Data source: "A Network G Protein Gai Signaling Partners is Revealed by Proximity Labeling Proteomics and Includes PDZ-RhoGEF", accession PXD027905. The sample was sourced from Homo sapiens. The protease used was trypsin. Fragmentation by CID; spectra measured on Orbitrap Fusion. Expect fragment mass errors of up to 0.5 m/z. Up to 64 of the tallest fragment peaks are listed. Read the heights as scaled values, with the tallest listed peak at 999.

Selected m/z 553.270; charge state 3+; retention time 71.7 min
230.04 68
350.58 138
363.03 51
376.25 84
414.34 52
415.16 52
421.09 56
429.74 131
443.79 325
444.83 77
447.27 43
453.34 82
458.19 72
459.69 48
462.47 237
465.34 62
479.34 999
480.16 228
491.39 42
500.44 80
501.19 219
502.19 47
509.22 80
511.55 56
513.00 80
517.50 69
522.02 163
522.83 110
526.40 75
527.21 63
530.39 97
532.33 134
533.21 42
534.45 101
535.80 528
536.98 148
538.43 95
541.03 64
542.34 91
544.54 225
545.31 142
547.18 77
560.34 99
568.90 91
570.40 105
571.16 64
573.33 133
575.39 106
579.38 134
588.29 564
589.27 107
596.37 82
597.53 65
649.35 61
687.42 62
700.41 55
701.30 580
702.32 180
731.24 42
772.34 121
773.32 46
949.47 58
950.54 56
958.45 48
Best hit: (+229.16)-HGEM(+15.99)WAISPNDR, probability 0.90
Modifications: a TMT 6/10/11-plex tag on the N-terminus and oxidation on M4 | Molecular formula: C68[13C]4H109N20[15N]O22S | Monoisotopic mass: 1656.7881 Da | Intensity explained: 48% | Bonds covered: 5 of 11 | Residues the ladder does not order: H1-M4, P9-R12
Identified fragments: 350.58 -> b4++ | 443.79 -> b5++ | 479.34 -> b6++ | 501.19 -> y4 | 502.19 -> y4 13C | 535.80 -> b7++ | 579.38 -> b8++ | 588.29 -> y5 | 589.27 -> y5 13C | 700.41 -> b4 | 701.30 -> y6 | 702.32 -> y6 13C | 772.34 -> y7 | 773.32 -> y7 13C | 958.45 -> y8